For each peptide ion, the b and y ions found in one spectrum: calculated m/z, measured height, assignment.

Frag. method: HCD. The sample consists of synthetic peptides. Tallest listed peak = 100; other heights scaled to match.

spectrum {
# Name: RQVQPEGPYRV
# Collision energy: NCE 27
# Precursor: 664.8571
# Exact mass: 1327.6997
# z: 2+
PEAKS
384.235 | 7 b3
512.294 | 38 b4
591.325 | 84 y5
606.318 | 50 b10(2+)
738.389 | 100 b6
795.411 | 20 b7
817.420 | 17 y7
945.479 | 8 y8
1044.547 | 9 y9
1055.527 | 10 b9
1172.606 | 25 y10
}

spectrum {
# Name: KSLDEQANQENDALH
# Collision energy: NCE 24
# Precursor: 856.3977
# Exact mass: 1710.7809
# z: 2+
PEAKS
156.077 | 100 y1
216.134 | 3 b2
269.161 | 17 y2
329.218 | 4 b3
340.198 | 14 y3
444.245 | 20 b4
455.225 | 5 y4
569.268 | 11 y5
572.267 | 2 b10(2+)
573.288 | 9 b5
686.802 | 10 b12(2+)
698.310 | 10 y6
701.346 | 9 b6
722.321 | 10 b13(2+)
748.834 | 4 y13(2+)
772.384 | 12 b7
778.863 | 2 b14(2+)
792.350 | 8 y14(2+)
826.369 | 6 y7
886.427 | 7 b8
940.412 | 14 y8
1011.449 | 15 y9
1014.485 | 5 b9
1139.508 | 5 y10
1143.528 | 5 b10
1268.550 | 8 y11
1372.598 | 4 b12
1383.577 | 3 y12
1443.635 | 5 b13
1556.719 | 10 b14
}

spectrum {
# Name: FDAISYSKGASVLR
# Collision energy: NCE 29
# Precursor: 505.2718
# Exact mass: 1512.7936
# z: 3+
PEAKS
175.119 | 4 y1
263.103 | 49 b2
288.203 | 2 y2
334.140 | 26 b3
365.732 | 4 y7(2+)
387.271 | 1 y3
409.248 | 11 y8(2+)
447.224 | 1 b4
474.303 | 5 y4
490.780 | 15 y9(2+)
534.296 | 86 y10(2+)
545.341 | 3 y5
590.838 | 38 y11(2+)
602.362 | 29 y6
626.356 | 100 y12(2+)
683.870 | 71 y13(2+)
730.457 | 6 y7
817.489 | 13 y8
980.552 | 3 y9
1067.584 | 8 y10
}

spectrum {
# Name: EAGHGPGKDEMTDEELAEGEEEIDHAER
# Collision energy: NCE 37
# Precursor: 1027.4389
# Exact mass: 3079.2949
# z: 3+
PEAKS
175.119 | 36 y1
201.087 | 9 b2
258.108 | 5 b3
304.162 | 9 y2
375.199 | 14 y3
395.167 | 11 b4
452.189 | 13 b5
512.258 | 100 y4
555.238 | 8 b11(2+)
592.763 | 5 y10(2+)
606.263 | 5 b7
627.284 | 23 y5
663.275 | 7 b13(2+)
727.796 | 8 b14(2+)
734.358 | 5 b8
740.369 | 18 y6
792.318 | 6 b15(2+)
849.385 | 10 b9
869.411 | 16 y7
978.428 | 10 b10
998.454 | 22 y8
1127.496 | 10 y9
1184.518 | 51 y10
1210.516 | 7 b12
1313.560 | 27 y11
1325.543 | 5 b13
1384.598 | 29 y12
1497.682 | 15 y13
1583.628 | 5 b15
}

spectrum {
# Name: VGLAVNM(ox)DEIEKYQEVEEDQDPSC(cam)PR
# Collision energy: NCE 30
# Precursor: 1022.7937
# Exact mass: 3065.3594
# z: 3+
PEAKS
157.097 | 3 b2
175.119 | 4 y1
270.181 | 20 b3
272.172 | 15 y2
341.218 | 28 b4
432.202 | 4 y3
440.287 | 8 b5
519.234 | 3 y4
554.330 | 1 b6
616.287 | 100 y5
731.314 | 13 y6
739.863 | 1 b13(2+)
816.392 | 2 b8
859.373 | 19 y7
868.414 | 5 b15(2+)
917.948 | 1 b16(2+)
940.410 | 5 y15(2+)
945.435 | 4 b9
974.400 | 17 y8
1004.931 | 3 y16(2+)
1058.519 | 4 b10
1061.473 | 1 y17(2+)
1103.442 | 19 y9
1125.995 | 3 y18(2+)
1183.508 | 4 y19(2+)
1187.561 | 3 b11
1226.047 | 2 b21(2+)
1232.485 | 25 y10
1257.026 | 2 y20(2+)
1314.047 | 10 y21(2+)
1331.553 | 13 y11
1363.581 | 5 y22(2+)
1460.596 | 7 y12
1588.654 | 3 y13
1751.718 | 3 y14
}

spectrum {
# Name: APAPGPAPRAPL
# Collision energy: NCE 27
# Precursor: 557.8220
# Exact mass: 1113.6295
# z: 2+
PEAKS
169.097 | 16 b2
229.155 | 2 y2
240.134 | 16 b3
337.187 | 2 b4
361.221 | 10 y7(2+)
389.732 | 3 y8(2+)
394.208 | 3 b5
438.259 | 100 y9(2+)
473.777 | 16 y10(2+)
522.303 | 8 y11(2+)
553.346 | 7 y5
562.298 | 2 b7
721.436 | 8 y7
778.457 | 8 y8
875.510 | 24 y9
946.547 | 9 y10
}

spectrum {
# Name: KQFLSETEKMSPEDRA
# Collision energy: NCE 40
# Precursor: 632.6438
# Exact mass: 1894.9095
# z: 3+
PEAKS
246.156 | 70 y2
257.161 | 15 b2
294.143 | 12 y5(2+)
361.183 | 52 y3
404.229 | 9 b3
467.227 | 6 y8(2+)
490.226 | 15 y4
517.313 | 6 b4
587.278 | 79 y5
674.310 | 100 y6
690.309 | 6 y12(2+)
733.388 | 6 b6
805.351 | 82 y7
933.446 | 30 y8
963.478 | 6 b8
1062.488 | 12 y9
1163.536 | 12 y10
1292.579 | 3 y11
1379.611 | 6 y12
}

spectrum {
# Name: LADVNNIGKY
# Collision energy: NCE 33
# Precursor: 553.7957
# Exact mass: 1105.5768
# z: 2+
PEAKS
182.081 | 18 y1
185.128 | 70 b2
300.155 | 71 b3
310.176 | 27 y2
367.198 | 58 y3
404.222 | 1 y7(2+)
480.282 | 23 y4
513.267 | 4 b5
594.325 | 20 y5
627.310 | 18 b6
708.367 | 52 y6
740.394 | 4 b7
797.415 | 1 b8
807.436 | 29 y7
922.463 | 100 y8
993.500 | 64 y9
}

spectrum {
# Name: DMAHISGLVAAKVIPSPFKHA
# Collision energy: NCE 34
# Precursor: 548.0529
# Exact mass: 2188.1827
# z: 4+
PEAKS
227.114 | 73 y2
247.075 | 12 b2
300.169 | 69 y5(2+)
355.209 | 19 y3
356.658 | 2 b7(2+)
375.226 | 4 y10(3+)
392.211 | 35 y7(2+)
398.905 | 4 y11(3+)
413.200 | 4 b8(2+)
422.584 | 8 y12(3+)
455.171 | 31 b4
455.606 | 15 y13(3+)
462.734 | 6 b9(2+)
498.253 | 8 b10(2+)
502.277 | 21 y4
512.308 | 4 y15(3+)
533.771 | 4 b11(2+)
562.335 | 12 y10(2+)
568.255 | 25 b5
597.853 | 19 y11(2+)
599.330 | 100 y5
624.700 | 10 y18(3+)
633.372 | 54 y12(2+)
647.353 | 75 b13(2+)
655.287 | 8 b6
682.906 | 27 y13(2+)
703.895 | 48 b14(2+)
783.415 | 62 y7
795.937 | 4 b16(2+)
811.475 | 8 y16(2+)
825.392 | 77 b8
896.499 | 15 y8
924.461 | 19 b9
1066.535 | 15 b11
}